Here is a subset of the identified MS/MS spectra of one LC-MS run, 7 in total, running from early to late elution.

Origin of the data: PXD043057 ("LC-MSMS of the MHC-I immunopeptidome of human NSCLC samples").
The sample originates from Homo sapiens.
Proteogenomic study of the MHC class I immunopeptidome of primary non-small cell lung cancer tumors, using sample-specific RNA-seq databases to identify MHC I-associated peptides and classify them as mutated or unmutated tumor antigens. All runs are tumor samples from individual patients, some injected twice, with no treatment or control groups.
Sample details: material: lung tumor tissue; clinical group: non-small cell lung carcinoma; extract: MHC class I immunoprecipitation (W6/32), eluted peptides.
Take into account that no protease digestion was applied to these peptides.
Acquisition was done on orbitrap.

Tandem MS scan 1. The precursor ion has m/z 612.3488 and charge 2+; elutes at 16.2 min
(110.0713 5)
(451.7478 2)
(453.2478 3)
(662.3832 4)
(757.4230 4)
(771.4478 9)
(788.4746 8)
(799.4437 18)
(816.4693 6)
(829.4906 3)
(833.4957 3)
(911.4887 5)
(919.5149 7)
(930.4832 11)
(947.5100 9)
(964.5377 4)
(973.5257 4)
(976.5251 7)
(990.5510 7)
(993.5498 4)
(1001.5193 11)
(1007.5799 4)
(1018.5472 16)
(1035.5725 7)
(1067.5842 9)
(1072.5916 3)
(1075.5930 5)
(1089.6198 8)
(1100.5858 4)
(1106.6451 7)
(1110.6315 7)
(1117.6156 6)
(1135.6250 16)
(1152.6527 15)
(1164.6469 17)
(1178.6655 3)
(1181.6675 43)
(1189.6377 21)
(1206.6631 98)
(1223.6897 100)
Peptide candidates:
1. RRLRNHMAVA	0.90
Mass error: +0.1 ppm
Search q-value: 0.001
Stretches of unproven order: L3-H6, V9-A10
Peak labels:
911.4887  y8
1067.5842  y9
833.4957  b6
964.5377  b7
1035.5725  b8
816.4693  b6-NH3
947.5100  b7-NH3
1018.5472  b8-NH3
1117.6156  b9-NH3
1007.5799  a8
1223.6897  p
110.0713  immonium H

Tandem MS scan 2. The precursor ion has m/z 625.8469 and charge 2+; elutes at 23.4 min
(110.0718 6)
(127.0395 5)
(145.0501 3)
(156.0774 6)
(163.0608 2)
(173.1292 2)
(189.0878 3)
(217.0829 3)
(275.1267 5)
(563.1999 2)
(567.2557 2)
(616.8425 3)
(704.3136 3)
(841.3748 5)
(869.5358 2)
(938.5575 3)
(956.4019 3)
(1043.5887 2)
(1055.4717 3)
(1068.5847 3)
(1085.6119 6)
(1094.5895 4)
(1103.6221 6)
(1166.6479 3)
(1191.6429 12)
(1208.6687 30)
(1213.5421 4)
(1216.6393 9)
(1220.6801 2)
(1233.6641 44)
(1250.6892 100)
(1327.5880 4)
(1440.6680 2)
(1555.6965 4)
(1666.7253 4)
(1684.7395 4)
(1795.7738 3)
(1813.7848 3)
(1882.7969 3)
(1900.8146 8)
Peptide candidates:
1. RRFRPRSEF	0.90
Mass error: +0.0 ppm
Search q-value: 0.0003
Stretches of unproven order: R2-R6, S7-E8
Peak labels:
1094.5895  y8
869.5358  b6
1085.6119  b8
938.5575  b7-H2O
1068.5847  b8-NH3
616.8425  p-H2O^2
1250.6892  p

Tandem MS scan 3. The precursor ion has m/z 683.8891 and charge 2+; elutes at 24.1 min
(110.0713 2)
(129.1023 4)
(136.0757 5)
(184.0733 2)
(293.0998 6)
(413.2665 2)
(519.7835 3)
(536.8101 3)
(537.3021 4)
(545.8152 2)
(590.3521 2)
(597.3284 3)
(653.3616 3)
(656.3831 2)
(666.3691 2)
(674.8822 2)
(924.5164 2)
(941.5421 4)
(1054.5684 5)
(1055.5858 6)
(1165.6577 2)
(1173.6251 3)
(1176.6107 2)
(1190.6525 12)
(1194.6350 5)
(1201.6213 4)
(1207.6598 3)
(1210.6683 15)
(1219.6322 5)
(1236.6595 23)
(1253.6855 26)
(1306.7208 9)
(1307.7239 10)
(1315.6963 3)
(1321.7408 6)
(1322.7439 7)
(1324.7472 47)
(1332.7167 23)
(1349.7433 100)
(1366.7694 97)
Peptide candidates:
1. RRYRPTKNYL	0.90
Mass error: +0.5 ppm
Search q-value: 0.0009
Stretches of unproven order: Y3-T6, K7-N8, Y9-L10
Peak labels:
537.3021  y4
1054.5684  y8
1210.6683  y9
536.8101  b8^2
597.3284  y9-NH3^2
941.5421  b7-NH3
1055.5858  b8-NH3
674.8822  p-H2O^2
1366.7694  p
136.0757  immonium Y

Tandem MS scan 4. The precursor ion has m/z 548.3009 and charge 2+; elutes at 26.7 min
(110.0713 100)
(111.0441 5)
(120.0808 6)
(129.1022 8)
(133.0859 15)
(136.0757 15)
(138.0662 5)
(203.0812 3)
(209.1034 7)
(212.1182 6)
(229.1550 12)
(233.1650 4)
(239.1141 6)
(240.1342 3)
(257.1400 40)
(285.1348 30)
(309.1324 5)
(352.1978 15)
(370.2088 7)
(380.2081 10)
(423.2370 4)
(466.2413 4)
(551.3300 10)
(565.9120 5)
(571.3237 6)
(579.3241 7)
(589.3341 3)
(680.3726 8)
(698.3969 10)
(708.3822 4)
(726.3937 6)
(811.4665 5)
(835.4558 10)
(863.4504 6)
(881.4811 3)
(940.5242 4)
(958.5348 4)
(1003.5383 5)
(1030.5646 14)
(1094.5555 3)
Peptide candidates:
1. HFIEKAHTL	0.99
Mass error: -0.0 ppm
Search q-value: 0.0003
Stretches of unproven order: I3-A6, T8-L9
Peak labels:
370.2088  y3
811.4665  y7
958.5348  y8
285.1348  b2
726.3937  b6
863.4504  b7
352.1978  y3-H2O
423.2370  y4-H2O
212.1182  y4-H2O^2
551.3300  y5-H2O
680.3726  y6-H2O
940.5242  y8-H2O
380.2081  b3-H2O
708.3822  b6-H2O
257.1400  a2
698.3969  a6
835.4558  a7
209.1034  int AH
239.1141  int HT
466.2413  int EKAH
110.0713  immonium H
120.0808  immonium F

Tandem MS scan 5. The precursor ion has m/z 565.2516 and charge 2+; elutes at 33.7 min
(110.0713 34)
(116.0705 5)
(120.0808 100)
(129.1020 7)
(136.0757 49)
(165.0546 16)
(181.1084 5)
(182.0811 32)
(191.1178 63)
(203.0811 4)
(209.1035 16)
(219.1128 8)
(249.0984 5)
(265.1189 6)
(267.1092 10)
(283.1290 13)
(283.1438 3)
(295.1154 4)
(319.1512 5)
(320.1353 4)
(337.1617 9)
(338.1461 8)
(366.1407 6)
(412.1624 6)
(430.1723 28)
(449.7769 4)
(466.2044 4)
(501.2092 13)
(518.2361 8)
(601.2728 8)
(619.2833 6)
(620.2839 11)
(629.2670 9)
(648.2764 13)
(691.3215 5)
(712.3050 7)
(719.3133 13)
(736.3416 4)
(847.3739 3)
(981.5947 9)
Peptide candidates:
1. AFYEHAQTY	0.99
Mass error: +0.9 ppm
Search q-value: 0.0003
Stretches of unproven order: A1-F2, Y3-E4
Peak labels:
182.0811  y1
283.1290  y2
619.2833  y5
219.1128  b2
648.2764  b5
719.3133  b6
847.3739  b7
265.1189  y2-H2O
601.2728  y5-H2O
466.2044  b8-NH3^2
191.1178  a2
620.2839  a5
691.3215  a6
181.1084  int HA-CO
209.1035  int HA
249.0984  int EH-H2O
267.1092  int EH
320.1353  int EHA-H2O
337.1617  int HAQ
338.1461  int EHA
412.1624  int YEH-H2O
430.1723  int YEH
501.2092  int YEHA
110.0713  immonium H
120.0808  immonium F
136.0757  immonium Y

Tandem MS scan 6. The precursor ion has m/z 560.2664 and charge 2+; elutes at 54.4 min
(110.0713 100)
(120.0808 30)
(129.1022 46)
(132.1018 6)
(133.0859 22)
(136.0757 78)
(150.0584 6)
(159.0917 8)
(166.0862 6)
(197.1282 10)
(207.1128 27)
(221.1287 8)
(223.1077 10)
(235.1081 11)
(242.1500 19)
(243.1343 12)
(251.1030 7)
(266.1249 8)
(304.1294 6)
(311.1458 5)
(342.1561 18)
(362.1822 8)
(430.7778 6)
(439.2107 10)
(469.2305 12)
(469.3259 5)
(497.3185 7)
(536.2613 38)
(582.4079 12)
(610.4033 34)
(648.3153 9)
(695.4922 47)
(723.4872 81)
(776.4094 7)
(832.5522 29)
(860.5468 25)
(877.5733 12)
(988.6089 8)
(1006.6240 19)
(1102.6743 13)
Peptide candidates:
1. AYSYVPPHW	0.99
Mass error: -0.3 ppm
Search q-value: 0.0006
Stretches of unproven order: A1-Y2, S3-V5, H8-W9
Peak labels:
342.1561  y2
439.2107  y3
536.2613  y4
235.1081  b2
304.1294  b3-H2O
207.1128  a2
110.0713  immonium H
136.0757  immonium Y
159.0917  immonium W
Probable co-eluting peptide: IRNILLHQL [z=2] - y1 132.1018, b4 497.3185, b5 610.4033, b6 723.4872, b7 860.5468, b8 988.6089

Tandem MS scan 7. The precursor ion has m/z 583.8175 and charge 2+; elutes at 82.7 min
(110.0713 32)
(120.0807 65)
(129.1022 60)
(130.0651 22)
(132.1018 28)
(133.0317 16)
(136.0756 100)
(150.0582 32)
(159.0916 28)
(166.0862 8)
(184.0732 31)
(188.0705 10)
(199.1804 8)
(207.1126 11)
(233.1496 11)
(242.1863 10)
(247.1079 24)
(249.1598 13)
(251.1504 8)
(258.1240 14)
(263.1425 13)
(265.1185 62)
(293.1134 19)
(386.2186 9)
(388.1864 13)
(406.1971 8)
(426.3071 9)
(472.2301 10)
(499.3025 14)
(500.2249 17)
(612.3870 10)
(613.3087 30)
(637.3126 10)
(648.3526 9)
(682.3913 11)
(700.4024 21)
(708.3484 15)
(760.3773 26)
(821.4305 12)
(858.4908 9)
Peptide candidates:
1. EYLLKAWLM	0.99
Mass error: -0.1 ppm
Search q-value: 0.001
Stretches of unproven order: E1-Y2, K5-W7
Peak labels:
150.0582  y1
263.1425  y2
648.3526  y5
293.1134  b2
406.1971  b3
388.1864  b3-H2O
700.4024  b6-H2O
265.1185  a2
386.2186  int KAW
426.3071  int LLKA
499.3025  int LKAW
136.0756  immonium Y
159.0916  immonium W